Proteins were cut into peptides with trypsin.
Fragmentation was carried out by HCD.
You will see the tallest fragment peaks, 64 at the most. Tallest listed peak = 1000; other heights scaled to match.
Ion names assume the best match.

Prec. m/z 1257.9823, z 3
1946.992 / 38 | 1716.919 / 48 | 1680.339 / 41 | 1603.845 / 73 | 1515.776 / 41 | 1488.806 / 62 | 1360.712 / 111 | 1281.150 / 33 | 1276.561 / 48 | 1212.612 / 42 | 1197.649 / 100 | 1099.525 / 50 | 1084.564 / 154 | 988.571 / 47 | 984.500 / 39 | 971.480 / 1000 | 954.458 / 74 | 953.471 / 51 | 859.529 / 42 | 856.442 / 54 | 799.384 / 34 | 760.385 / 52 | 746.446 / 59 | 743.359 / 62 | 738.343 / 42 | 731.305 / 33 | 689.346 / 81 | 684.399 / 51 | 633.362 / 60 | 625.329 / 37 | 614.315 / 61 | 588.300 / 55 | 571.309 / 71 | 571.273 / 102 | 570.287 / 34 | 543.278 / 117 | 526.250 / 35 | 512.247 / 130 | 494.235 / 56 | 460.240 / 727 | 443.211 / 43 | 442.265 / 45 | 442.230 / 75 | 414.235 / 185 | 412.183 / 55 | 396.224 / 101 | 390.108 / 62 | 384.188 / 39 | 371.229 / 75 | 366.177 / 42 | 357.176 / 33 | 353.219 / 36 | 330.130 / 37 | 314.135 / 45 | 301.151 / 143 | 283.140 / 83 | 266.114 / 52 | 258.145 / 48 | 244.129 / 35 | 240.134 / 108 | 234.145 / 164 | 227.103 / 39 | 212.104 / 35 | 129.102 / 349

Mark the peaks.
| m/z | ion |
|---|---|
| 234.145 | y2 +SK |
| 460.240 | y4 +PE |
| 588.300 | y5 +Q |
| 689.346 | y6 +T |
| 760.385 | y7 +A |
| 971.480 | y9 +PN |
| 1084.564 | y10 +I |
| 1197.649 | y11 +L |
| 1360.712 | y12 +Y |
| 1488.806 | y13 +K |
| 1603.845 | y14 +D |
| 1716.919 | y15 +L |
| 301.151 | b2 +[Carbamyl]-EK |
| 414.235 | b3 +I |
| 543.278 | b4 +E |
| 614.315 | b5 +A |
| 743.359 | b6 +E |
| 856.442 | b7 +L |
| 984.500 | b8 +Q |
| 1099.525 | b9 +D |
| 1212.612 | b10 +I |
| 129.102 | y1-H2O |
| 442.230 | y4-H2O |
| 443.211 | y4-NH3 |
| 570.287 | y5-H2O |
| 571.273 | y5-NH3 |
| 953.471 | y9-H2O |
| 954.458 | y9-NH3 |
| 283.140 | b2-H2O |
| 396.224 | b3-H2O |
| 526.250 | b4-NH3 |
| 212.104 | internal PN |
| 227.103 | internal PE |
| 244.129 | internal DK |
| 314.135 | internal PES |
| 330.130 | internal EAE |
| 353.219 | internal KIE-H2O |
| 357.176 | internal LQD |
| 371.229 | internal KIE |
| 384.188 | internal PNAT |
| 390.108 | internal C[Carbamidomethyl]ND |
| 442.265 | internal KIEA |
| 512.247 | internal PNATQ |

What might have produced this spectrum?
#1 [Carbamyl]-EKIEAELQDIC[Carbamidomethyl]NDVLELLDKYLIPNATQPESK, probability 0.99

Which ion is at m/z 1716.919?
Peak at m/z 1716.919, assigned y15: the last 15 residues (LDKYLIPNATQPESK), charge 1+.

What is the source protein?
14-3-3 protein beta/alpha (YWHAB, P31946), residues 86 to 117.

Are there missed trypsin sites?
The number of missed sites is 2: after K2 and K20.

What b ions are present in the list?
b2, b3, b4, b5, b6, b7, b8, b9 and b10.